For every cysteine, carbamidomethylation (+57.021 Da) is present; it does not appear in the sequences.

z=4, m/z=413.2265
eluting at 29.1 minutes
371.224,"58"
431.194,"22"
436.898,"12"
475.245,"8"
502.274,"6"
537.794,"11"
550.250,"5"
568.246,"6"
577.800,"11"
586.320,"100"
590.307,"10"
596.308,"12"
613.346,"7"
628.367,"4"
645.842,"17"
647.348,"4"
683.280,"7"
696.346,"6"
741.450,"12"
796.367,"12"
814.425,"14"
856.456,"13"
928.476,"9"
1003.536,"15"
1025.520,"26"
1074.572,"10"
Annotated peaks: 628.367 = y5; 741.450 = y6; 371.224 = y6^2+; 856.456 = y7; 1003.536 = y8; 502.274 = y8^2+; 1074.572 = y9; 537.794 = y9^2+; 586.320 = y10^2+; 436.898 = y11^3+; 475.245 = y12^3+; 647.348 = b6; 577.800 = y10-17^2+; 645.842 = y11-18^2+; 431.194 = internal PAFD
Putative peptide: LLDHPAFDLRNPNK
Confidence: confident
Also possible: n/a
Calculated mass: 1648.8685 Da; Bonds covered: 8 of 13; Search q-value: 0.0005; Measured neutral mass: 1648.877 Da

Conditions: The sample is from Arabidopsis thaliana. Protease used: trypsin. Spectra were acquired on Q Exactive.